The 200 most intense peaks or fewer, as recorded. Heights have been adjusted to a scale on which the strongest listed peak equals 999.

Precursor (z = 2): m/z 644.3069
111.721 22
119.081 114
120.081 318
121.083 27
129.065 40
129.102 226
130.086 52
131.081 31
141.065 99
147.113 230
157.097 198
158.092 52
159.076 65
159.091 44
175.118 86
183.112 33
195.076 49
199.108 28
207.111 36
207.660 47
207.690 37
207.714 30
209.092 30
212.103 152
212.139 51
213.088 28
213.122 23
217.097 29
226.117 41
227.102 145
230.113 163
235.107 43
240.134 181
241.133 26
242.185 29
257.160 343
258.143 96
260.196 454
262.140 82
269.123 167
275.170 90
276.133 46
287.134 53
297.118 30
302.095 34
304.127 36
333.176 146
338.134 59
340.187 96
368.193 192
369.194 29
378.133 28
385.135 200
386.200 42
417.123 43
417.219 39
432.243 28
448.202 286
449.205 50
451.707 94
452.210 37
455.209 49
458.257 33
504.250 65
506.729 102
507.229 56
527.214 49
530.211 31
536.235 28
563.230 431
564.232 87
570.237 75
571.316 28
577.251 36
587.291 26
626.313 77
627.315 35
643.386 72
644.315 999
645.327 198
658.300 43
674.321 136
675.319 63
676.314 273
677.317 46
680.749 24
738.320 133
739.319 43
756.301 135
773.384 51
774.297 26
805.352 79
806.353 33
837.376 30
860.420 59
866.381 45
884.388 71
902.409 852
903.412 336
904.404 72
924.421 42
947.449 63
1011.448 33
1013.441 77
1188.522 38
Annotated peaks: [(147.113, "y1"), (262.140, "y2"), (333.176, "y3"), (448.202, "y4"), (563.230, "y5"), (676.314, "y6"), (805.352, "y7"), (902.409, "y8"), (451.707, "y8++"), (1188.522, "y11"), (157.097, "b2"), (258.143, "b3"), (386.200, "b4"), (130.086, "y1-NH3"), (658.300, "y6-H2O"), (884.388, "y8-H2O"), (1013.441, "y9-NH3"), (506.729, "y9-H2O++"), (240.134, "b3-H2O"), (368.193, "b4-H2O"), (129.102, "a2"), (131.081, "int. GT-CO"), (141.065, "int. GT-H2O"), (159.076, "int. GT"), (199.108, "int. PE-CO"), (209.092, "int. PE-H2O"), (212.103, "int. TQ-H2O"), (226.117, "int. QP"), (227.102, "int. PE"), (230.113, "int. TQ"), (269.123, "int. GTQ-H2O"), (287.134, "int. GTQ"), (302.095, "int. N[+0.9840]DA"), (340.187, "int. PEI"), (417.123, "int. N[+0.9840]DAD"), (455.209, "int. PEIN[+0.9840]"), (570.237, "int. PEIN[+0.9840]D"), (369.194, "b4-H2O 13C"), (449.205, "y4 13C"), (452.210, "y8++ 13C"), (507.229, "y9-H2O++ 13C"), (564.232, "y5 13C"), (677.317, "y6 13C"), (806.353, "y7 13C"), (903.412, "y8 13C")]
Possible identities:
  VGTQPEIN[+0.9840]DADK (99%)
Modifications: deamidation on N8
Elemental formula: C53H86N14O23
Calculated monoisotopic mass: 1286.5990 Da
Share of listed intensity explained: 53%
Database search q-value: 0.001
Precursor neutral mass: 1286.599 Da

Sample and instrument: Digest: trypsin. The mass spectrometer used was Q Exactive, with HCD as the fragmentation method.